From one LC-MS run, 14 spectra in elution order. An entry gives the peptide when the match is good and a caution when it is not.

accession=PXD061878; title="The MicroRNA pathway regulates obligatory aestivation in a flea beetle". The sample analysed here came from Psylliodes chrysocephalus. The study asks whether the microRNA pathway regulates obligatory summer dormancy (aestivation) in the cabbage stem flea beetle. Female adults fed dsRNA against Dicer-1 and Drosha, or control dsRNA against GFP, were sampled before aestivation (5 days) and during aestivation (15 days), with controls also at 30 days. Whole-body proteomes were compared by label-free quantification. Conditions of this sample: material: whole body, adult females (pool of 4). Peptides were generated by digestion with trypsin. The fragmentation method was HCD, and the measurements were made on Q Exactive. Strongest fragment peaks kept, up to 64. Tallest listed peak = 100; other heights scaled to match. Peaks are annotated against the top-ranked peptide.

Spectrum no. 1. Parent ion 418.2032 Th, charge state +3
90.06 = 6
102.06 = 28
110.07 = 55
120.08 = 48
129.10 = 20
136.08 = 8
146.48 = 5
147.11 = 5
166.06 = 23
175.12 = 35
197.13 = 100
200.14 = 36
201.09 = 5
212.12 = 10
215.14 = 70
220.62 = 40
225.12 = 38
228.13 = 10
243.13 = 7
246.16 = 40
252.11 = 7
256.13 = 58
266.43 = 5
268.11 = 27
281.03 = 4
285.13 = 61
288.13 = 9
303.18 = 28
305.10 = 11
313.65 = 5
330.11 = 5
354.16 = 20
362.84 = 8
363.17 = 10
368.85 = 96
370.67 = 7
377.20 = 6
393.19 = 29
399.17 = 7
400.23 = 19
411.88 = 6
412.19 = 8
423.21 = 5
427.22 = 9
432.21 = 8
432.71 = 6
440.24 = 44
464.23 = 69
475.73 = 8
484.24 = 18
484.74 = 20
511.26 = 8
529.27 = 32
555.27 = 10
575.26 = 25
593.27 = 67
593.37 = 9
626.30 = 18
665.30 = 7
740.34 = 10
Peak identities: 110.07 is imm(H), 120.08 is imm(F), 175.12 is y1, 220.62 is y3++, 285.13 is b2, 303.18 is y2, 313.65 is b5++, 368.85 is y9+++, 370.67 is y6++, 399.17 is b3, 412.19 is prec-NH3+++, 423.21 is y3-NH3, 427.22 is y7++, 440.24 is y3, 475.73 is y8-NH3++, 484.24 is y8++, 484.74 is y8++ 13C, 555.27 is y4, 626.30 is b5, 740.34 is y6
Top hit: FHNLNADHQR at M+1
P(correct): 99%
Also possible: -
Observed mass: 1251.588 Da (M+1 peak)

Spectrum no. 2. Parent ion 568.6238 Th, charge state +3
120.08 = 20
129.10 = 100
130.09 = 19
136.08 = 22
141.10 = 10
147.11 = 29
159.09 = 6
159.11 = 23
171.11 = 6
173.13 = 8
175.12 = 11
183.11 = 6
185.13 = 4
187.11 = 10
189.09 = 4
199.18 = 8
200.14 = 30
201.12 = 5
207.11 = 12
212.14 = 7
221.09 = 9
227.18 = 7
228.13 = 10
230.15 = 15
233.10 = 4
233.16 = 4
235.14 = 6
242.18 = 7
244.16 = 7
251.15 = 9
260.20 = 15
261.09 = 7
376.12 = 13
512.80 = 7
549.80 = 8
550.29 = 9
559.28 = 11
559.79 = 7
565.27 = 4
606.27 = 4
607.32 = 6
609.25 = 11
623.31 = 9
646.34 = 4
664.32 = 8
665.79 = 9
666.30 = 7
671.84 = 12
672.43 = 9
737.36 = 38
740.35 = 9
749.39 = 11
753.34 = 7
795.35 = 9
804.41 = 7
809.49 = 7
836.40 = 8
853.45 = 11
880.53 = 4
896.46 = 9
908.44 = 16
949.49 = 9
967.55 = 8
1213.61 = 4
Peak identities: 129.10 is y1-H2O, 130.09 is y1-NH3, 147.11 is y1, 212.14 is b2-H2O, 230.15 is b2, 242.18 is y2-H2O, 260.20 is y2, 376.12 is internal-MED, 549.80 is y10++, 607.32 is y11++, 609.25 is b11++, 665.79 is b12++, 671.84 is y12++, 672.43 is y6, 737.36 is y13++, 809.49 is y7, 880.53 is y8, 967.55 is y9, 1213.61 is y11
Top hit: TKMEDMSAHADLLLK at M+1
P(correct): 99%
Also possible: -
Observed mass: 1702.850 Da (M+1 peak)

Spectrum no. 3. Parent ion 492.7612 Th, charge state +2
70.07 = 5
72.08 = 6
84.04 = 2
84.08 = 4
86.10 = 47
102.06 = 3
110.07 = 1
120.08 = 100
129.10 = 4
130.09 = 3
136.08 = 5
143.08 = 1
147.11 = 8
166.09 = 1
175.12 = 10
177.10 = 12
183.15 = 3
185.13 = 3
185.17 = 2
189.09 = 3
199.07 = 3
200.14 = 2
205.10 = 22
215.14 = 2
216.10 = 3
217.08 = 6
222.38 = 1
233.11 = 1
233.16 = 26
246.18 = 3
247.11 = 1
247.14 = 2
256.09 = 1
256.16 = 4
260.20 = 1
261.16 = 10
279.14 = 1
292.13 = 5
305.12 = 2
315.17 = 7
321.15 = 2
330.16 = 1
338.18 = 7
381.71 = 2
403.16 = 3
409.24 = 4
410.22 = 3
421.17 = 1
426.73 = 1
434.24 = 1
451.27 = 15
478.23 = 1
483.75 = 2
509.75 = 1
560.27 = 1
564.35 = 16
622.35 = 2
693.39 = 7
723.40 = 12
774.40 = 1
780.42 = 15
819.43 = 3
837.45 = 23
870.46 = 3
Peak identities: 84.04 is imm(E-H2O), 86.10 is imm(L/I), 102.06 is imm(E), 120.08 is imm(F), 136.08 is imm(Y), 175.12 is y1, 177.10 is a2, 189.09 is internal-SE-CO, 199.07 is internal-SE-H2O, 205.10 is b2, 217.08 is internal-SE, 292.13 is b3, 321.15 is y2-NH3, 330.16 is internal-SEI, 338.18 is y2, 381.71 is y6-H2O++, 403.16 is b4-H2O, 410.22 is y7-H2O++, 421.17 is b4, 434.24 is y3-NH3, 451.27 is y3, 564.35 is y4, 693.39 is y5, 780.42 is y6, 819.43 is y7-H2O, 837.45 is y7
Top hit: FGSEILYR
P(correct): 99%
Also possible: -
Observed mass: 983.508 Da

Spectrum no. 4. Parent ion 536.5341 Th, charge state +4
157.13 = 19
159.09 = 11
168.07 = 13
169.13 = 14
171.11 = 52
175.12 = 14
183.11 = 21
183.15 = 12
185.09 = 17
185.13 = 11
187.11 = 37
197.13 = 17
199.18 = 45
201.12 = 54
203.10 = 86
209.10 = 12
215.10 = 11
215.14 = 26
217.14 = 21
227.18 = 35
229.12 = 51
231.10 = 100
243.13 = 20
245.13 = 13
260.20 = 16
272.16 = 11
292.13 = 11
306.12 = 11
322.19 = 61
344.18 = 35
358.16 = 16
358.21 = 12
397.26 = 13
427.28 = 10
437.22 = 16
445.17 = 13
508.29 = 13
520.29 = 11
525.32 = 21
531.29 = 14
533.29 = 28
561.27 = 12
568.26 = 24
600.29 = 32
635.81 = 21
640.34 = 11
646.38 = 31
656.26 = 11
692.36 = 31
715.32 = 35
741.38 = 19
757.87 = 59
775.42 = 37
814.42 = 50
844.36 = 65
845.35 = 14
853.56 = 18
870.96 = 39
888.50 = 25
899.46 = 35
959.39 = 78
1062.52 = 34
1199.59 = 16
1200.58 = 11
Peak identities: 171.11 is b2, 260.20 is y2, 272.16 is b3, 322.19 is internal-LAH, 344.18 is internal-TEL, 358.21 is internal-LLM, 397.26 is y3, 508.29 is y4-NH3, 525.32 is y4, 531.29 is b10-H2O++, 600.29 is y10++, 635.81 is y11++, 640.34 is y5, 692.36 is y12++, 741.38 is y6, 757.87 is y13++, 814.42 is y14++, 870.96 is y15++, 899.46 is y8, 1062.52 is y9, 1199.59 is y10
Top hit: AVTELLMLAHYSATDQHIK at M+2
P(correct): 99%
Also possible: -
Observed mass: 2142.107 Da (M+2 peak)

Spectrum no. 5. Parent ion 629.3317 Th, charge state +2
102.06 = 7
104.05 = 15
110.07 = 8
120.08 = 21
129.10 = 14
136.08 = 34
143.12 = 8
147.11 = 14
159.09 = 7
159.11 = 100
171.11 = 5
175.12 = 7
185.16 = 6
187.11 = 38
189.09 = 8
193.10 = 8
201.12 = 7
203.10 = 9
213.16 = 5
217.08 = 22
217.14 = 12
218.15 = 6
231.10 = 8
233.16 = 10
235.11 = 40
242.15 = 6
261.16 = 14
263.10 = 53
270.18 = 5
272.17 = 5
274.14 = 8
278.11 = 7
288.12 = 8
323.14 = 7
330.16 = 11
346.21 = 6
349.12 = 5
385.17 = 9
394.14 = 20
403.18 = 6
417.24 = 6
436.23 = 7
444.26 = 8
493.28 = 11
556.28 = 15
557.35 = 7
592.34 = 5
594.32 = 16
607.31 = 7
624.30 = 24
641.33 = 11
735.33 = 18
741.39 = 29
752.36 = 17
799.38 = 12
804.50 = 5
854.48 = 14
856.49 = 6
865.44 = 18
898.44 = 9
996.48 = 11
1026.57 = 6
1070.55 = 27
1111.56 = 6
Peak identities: 102.06 is imm(E), 120.08 is imm(F), 129.10 is y1-H2O, 147.11 is y1, 159.11 is a2, 187.11 is b2, 201.12 is y2-NH3, 218.15 is y2, 274.14 is b3, 330.16 is internal-SEL, 346.21 is y3, 385.17 is b4-H2O, 403.18 is b4, 493.28 is y4, 594.32 is y5, 741.39 is y6, 854.48 is y7, 1070.55 is y9
Top hit: SVSELFTFQAK at M+1
P(correct): 99%
Also possible: -
Observed mass: 1256.649 Da (M+1 peak)

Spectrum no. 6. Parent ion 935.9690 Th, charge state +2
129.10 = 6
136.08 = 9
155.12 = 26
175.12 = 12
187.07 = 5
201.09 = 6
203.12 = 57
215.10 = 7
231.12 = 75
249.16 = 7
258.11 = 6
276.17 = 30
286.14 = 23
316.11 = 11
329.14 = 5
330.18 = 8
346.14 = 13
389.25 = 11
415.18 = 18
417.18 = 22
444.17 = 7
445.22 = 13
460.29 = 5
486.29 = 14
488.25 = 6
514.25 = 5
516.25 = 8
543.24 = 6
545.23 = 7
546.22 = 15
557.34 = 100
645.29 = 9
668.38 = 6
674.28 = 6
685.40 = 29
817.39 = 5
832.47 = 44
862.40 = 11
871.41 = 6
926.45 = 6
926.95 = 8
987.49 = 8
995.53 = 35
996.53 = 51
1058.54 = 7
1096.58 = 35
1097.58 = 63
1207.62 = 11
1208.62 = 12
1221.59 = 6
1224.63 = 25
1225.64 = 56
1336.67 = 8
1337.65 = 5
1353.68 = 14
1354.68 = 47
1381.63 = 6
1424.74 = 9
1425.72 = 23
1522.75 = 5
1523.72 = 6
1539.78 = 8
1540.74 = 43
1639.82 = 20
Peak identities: 136.08 is imm(Y), 175.12 is y1, 187.07 is internal-DA, 201.09 is internal-AE, 203.12 is a2, 215.10 is internal-VD, 231.12 is b2, 258.11 is internal-EQ, 276.17 is y2, 286.14 is internal-VDA, 316.11 is internal-DAE, 329.14 is internal-AEQ, 330.18 is b3, 346.14 is internal-MVD, 389.25 is y3, 415.18 is internal-VDAE, 417.18 is internal-MVDA, 444.17 is internal-DAEQ, 445.22 is b4, 460.29 is y4, 488.25 is a5, 516.25 is b5, 557.34 is y5, 645.29 is b6, 668.38 is y6-NH3, 685.40 is y6, 832.47 is y7, 926.45 is prec-NH3++, 926.95 is prec-NH3++ 13C, 995.53 is y8, 996.53 is y8 13C, 1096.58 is y9, 1097.58 is y9 13C, 1207.62 is y10-NH3, 1208.62 is y10-NH3 13C, 1224.63 is y10, 1225.64 is y10 13C, 1336.67 is y11-NH3, 1353.68 is y11, 1354.68 is y11 13C
Top hit: VMVDAEQTYFQPAITR at M+2
P(correct): 60%
Also possible: VMVDAEQ[Deamidated]TYFQPAITR at M+1 (prob. 35%)
Observed mass: 1869.923 Da (M+2 peak)

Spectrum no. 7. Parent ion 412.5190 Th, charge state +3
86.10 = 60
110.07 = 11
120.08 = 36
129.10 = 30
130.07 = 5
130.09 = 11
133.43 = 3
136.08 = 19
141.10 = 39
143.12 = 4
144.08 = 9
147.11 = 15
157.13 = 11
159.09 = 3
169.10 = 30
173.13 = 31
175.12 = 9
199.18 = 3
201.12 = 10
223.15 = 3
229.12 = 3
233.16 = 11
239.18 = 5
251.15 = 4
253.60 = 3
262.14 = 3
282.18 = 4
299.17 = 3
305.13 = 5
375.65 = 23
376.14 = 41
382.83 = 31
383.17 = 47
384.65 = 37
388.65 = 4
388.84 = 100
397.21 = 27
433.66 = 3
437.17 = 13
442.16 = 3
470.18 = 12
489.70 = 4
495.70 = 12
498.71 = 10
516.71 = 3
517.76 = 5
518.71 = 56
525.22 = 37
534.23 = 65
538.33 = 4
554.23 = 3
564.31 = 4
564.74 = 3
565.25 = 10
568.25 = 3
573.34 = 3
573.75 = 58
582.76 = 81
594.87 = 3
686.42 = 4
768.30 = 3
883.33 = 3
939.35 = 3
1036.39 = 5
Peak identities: no ion series assigned
Top hit: no peptide assigned
Observed mass: 1234.535 Da

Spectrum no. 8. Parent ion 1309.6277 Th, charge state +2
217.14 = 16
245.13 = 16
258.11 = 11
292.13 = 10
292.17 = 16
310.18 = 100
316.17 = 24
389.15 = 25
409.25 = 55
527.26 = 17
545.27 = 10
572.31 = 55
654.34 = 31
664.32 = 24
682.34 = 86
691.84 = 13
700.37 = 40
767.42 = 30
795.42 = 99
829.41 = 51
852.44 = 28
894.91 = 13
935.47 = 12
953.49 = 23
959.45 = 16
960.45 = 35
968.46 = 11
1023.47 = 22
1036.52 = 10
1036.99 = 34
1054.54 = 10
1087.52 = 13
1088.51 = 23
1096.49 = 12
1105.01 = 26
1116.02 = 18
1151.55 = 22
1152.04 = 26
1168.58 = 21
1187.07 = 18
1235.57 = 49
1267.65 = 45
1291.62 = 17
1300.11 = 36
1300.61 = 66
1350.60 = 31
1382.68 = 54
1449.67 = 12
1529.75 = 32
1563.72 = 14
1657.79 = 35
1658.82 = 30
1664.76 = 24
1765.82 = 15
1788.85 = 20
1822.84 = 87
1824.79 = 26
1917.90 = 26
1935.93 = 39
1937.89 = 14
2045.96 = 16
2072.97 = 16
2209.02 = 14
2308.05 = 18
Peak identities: 217.14 is a2, 245.13 is b2, 258.11 is internal-EQ, 292.13 is internal-QY, 292.17 is y2-H2O, 310.18 is y2, 316.17 is b3, 389.15 is internal-QME, 409.25 is y3, 527.26 is b6-H2O, 545.27 is b6, 572.31 is y4, 654.34 is a7, 664.32 is b7-H2O, 682.34 is b7, 691.84 is b14++, 700.37 is y5, 767.42 is a8, 795.42 is b8, 829.41 is y6, 852.44 is b9, 894.91 is b17++, 935.47 is b10-H2O, 953.49 is b10, 959.45 is b18++, 960.45 is y7, 968.46 is y16++, 1023.47 is b19++, 1036.52 is b11-H2O, 1036.99 is y17++, 1054.54 is b11, 1087.52 is y18++, 1088.51 is y8, 1096.49 is b20-NH3++, 1105.01 is b20++, 1116.02 is y19++, 1151.55 is y20++, 1168.58 is b12, 1187.07 is y21++, 1235.57 is y9, 1267.65 is b13, 1300.11 is prec-H2O++, 1300.61 is prec-NH3++, 1350.60 is y10, 1382.68 is b14, 1449.67 is y11, 1529.75 is b15, 1563.72 is y12, 1657.79 is b16, 1664.76 is y13, 1765.82 is y14, 1788.85 is b17, 1822.84 is y15, 1917.90 is b18, 1935.93 is y16, 2045.96 is b19, 2072.97 is y17, 2209.02 is b20, 2308.05 is b21
Top hit: MLAAGTHLGTTNVDFQMEQYVYK at M+1
P(correct): 99%
Also possible: -
Observed mass: 2617.241 Da (M+1 peak)

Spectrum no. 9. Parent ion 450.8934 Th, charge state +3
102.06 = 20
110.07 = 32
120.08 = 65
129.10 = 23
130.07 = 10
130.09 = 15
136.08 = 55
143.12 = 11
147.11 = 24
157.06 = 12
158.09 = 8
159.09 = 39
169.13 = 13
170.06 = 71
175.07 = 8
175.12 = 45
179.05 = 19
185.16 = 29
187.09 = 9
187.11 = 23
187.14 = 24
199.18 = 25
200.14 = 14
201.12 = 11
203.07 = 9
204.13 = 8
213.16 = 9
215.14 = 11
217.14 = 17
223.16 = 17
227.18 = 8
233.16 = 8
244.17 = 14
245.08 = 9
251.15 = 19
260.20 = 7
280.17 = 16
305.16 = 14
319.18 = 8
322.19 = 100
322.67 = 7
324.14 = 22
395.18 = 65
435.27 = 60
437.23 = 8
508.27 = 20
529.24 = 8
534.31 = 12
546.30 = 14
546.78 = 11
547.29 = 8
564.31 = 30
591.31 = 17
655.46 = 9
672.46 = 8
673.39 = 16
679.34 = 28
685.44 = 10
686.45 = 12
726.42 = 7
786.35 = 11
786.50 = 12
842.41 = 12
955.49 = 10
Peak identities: 102.06 is imm(E), 110.07 is imm(H), 120.08 is imm(F), 136.08 is imm(Y), 158.09 is y1-NH3, 159.09 is imm(W), 175.12 is y1, 223.16 is internal-HI-CO, 245.08 is internal-DE, 251.15 is internal-HI, 305.16 is y2-NH3, 322.19 is y2, 324.14 is internal-WH, 395.18 is b3, 435.27 is y3, 437.23 is internal-WHI, 508.27 is b4, 529.24 is internal-HIYD, 546.30 is y4-H2O, 546.78 is y8++, 547.29 is y4-NH3, 564.31 is y4, 679.34 is y5, 842.41 is y6, 955.49 is y7
Top hit: AWHIYDELFR at M+1
P(correct): 99%
Also possible: -
Observed mass: 1349.658 Da (M+1 peak)

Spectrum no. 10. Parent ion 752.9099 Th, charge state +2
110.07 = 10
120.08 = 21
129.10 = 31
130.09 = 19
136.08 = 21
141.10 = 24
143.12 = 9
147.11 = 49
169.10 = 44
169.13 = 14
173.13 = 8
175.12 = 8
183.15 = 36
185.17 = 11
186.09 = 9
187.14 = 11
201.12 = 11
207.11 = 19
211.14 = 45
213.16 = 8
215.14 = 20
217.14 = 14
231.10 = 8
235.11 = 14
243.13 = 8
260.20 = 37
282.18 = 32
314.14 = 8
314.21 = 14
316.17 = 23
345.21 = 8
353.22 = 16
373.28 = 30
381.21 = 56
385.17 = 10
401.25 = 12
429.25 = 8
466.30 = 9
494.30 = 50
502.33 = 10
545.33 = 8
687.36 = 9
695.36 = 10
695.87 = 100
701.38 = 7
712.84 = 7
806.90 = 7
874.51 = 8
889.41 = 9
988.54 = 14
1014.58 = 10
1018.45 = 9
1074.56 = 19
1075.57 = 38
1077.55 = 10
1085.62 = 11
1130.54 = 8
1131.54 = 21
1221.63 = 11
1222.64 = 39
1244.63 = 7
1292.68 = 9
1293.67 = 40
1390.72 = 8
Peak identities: 120.08 is imm(F), 129.10 is y1-H2O, 130.09 is y1-NH3, 147.11 is y1, 183.15 is a2, 211.14 is b2, 260.20 is y2, 282.18 is b3, 316.17 is internal-PAF, 373.28 is y3, 401.25 is a4, 429.25 is b4, 502.33 is y4, 695.36 is y12++, 695.87 is y12++ 13C, 1074.56 is y9, 1075.57 is y9 13C, 1130.54 is b10, 1221.63 is y10, 1222.64 is y10 13C, 1292.68 is y11, 1293.67 is y11 13C
Top hit: LPAFSNEEIELIK at M+2
P(correct): 99%
Also possible: -
Observed mass: 1503.805 Da (M+2 peak)

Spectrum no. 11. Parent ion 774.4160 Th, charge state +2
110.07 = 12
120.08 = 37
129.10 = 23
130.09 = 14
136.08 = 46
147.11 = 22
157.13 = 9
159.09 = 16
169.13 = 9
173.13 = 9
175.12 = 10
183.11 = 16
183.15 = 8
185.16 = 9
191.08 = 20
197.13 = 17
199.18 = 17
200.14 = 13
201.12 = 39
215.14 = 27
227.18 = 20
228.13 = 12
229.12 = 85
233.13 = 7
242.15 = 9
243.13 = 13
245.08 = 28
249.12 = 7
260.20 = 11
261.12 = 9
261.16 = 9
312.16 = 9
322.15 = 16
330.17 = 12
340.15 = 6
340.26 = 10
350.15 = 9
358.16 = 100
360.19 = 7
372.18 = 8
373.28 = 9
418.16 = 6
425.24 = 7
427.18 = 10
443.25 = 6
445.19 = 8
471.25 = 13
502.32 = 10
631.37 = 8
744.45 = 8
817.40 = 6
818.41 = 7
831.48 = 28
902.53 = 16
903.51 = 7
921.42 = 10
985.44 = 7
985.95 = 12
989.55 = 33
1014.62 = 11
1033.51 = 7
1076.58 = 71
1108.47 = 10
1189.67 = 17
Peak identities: 129.10 is y1-H2O, 130.09 is y1-NH3, 147.11 is y1, 199.18 is internal-LI-CO, 201.12 is a2, 215.14 is internal-EL-CO, 227.18 is internal-LI, 229.12 is b2, 243.13 is internal-EL, 245.08 is internal-DE, 260.20 is y2, 330.17 is a3, 340.15 is b3-H2O, 358.16 is b3, 372.18 is internal-LEE, 373.28 is y3, 443.25 is y8-NH3++, 445.19 is internal-DELS, 471.25 is b4, 502.32 is y4, 631.37 is y5, 744.45 is y6, 831.48 is y7, 989.55 is y9, 1076.58 is y10, 1189.67 is y11
Top hit: LDELSSASLEELIK at M+1
P(correct): 99%
Also possible: -
Observed mass: 1546.817 Da (M+1 peak)

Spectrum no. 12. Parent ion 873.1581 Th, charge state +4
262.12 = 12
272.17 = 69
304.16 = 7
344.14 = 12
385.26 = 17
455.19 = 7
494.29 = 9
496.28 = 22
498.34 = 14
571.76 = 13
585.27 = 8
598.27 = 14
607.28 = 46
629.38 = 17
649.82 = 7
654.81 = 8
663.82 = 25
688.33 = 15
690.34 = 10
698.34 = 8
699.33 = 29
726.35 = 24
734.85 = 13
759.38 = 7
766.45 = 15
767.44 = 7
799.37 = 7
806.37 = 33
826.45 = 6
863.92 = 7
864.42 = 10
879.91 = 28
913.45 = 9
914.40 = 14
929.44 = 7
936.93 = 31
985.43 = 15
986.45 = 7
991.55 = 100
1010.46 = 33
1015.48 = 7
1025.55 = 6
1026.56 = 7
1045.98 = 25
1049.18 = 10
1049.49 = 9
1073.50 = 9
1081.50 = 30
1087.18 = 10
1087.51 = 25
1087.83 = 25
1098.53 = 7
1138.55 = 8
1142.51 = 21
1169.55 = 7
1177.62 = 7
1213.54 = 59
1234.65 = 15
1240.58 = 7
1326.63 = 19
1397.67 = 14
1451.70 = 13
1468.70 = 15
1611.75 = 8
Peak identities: 262.12 is internal-FN, 272.17 is y2, 344.14 is b3, 385.26 is y3, 455.19 is internal-PQGGD, 496.28 is y8++, 498.34 is y4, 571.76 is b11++, 598.27 is b12-H2O++, 607.28 is b12++, 629.38 is y5, 654.81 is b13-H2O++, 663.82 is b13++, 688.33 is b6, 690.34 is b14-H2O++, 699.33 is b14++, 726.35 is y12++, 734.85 is b15++, 766.45 is y6, 806.37 is y13++, 879.91 is y14++, 936.93 is y15++, 991.55 is y8, 1010.46 is y16++, 1045.98 is y17++, 1081.50 is y18++, 1087.18 is y29+++, 1087.51 is y29+++ 13C, 1142.51 is b11, 1177.62 is y9, 1213.54 is b12, 1234.65 is y10, 1326.63 is b13, 1397.67 is b14, 1451.70 is y12, 1468.70 is b15, 1611.75 is y13
Top hit: DLDTSRPQGGDALAAFNFC[Carbamidomethyl]GC[Carbamidomethyl]GWPQHMLIPR at M+2
P(correct): 99%
Also possible: -
Observed mass: 3488.603 Da (M+2 peak)

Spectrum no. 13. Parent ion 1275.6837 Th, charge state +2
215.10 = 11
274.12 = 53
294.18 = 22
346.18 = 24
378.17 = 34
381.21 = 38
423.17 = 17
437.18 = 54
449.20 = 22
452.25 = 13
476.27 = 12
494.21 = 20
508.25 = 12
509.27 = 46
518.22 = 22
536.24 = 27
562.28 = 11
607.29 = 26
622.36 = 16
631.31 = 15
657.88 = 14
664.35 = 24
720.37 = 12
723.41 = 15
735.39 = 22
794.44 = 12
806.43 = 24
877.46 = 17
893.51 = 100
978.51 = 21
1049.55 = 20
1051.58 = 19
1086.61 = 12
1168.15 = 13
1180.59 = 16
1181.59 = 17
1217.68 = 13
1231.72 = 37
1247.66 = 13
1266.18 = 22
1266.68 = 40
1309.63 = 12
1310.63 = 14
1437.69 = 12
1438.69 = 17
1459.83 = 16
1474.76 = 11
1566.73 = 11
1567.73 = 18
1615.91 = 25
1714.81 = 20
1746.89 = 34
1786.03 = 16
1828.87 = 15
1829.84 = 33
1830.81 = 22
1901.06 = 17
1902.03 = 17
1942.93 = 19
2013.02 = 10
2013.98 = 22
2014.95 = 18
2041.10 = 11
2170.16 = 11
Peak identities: 215.10 is b2, 294.18 is y2, 378.17 is b3, 381.21 is y3, 449.20 is b4, 452.25 is y4, 509.27 is y5, 518.22 is b5-H2O, 536.24 is b5, 622.36 is y6, 631.31 is b6-H2O, 723.41 is y7, 794.44 is y8, 893.51 is y18++, 1086.61 is y22++, 1168.15 is y23++, 1217.68 is y24++, 1231.72 is y12, 1266.18 is prec-H2O++, 1266.68 is prec-NH3++, 1459.83 is y14, 1474.76 is b14, 1615.91 is y16, 1786.03 is y18, 1901.06 is y19, 2041.10 is b20
Top hit: DVYASIDGLGVLDRPLAATIGASFK at M+1
P(correct): 99%
Also possible: -
Observed mass: 2549.353 Da (M+1 peak)

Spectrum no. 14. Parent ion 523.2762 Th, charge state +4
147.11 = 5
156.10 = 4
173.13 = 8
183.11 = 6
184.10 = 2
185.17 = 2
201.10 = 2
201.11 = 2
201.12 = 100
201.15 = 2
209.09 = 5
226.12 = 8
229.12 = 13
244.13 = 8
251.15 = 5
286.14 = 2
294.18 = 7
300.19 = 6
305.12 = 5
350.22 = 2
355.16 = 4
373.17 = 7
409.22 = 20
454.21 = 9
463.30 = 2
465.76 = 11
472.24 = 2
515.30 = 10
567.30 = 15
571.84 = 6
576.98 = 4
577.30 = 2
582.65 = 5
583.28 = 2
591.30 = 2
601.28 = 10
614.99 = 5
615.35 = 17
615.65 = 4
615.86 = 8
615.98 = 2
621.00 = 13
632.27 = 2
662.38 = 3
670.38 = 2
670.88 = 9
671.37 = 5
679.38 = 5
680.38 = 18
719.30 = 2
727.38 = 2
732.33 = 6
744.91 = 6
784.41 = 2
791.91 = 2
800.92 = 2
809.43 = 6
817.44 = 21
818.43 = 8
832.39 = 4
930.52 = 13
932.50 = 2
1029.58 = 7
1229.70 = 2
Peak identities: 147.11 is y1, 201.12 is a2, 229.12 is b2, 244.13 is internal-DK, 251.15 is internal-IH, 294.18 is y2, 300.19 is internal-SLV, 350.22 is internal-VIH, 355.16 is internal-DKE-H2O, 373.17 is internal-DKE, 409.22 is y6++, 454.21 is y3, 463.30 is internal-LVIH, 465.76 is y7++, 472.24 is b4, 515.30 is y8++, 567.30 is y4, 571.84 is y9++, 582.65 is y14+++, 583.28 is b5-H2O, 601.28 is b5, 615.35 is y10++, 621.00 is y15+++, 670.38 is y11-H2O++, 670.88 is y11-NH3++, 679.38 is y11++, 680.38 is y5, 732.33 is b6, 744.91 is y12++, 800.92 is y13-NH3++, 809.43 is y13++, 817.44 is y6, 818.43 is b14++, 930.52 is y7, 1029.58 is y8, 1229.70 is y10
Top hit: DLDKEMQSLVIHLLC[Carbamidomethyl]FK at M+1
P(correct): 99%
Also possible: -
Observed mass: 2089.076 Da (M+1 peak)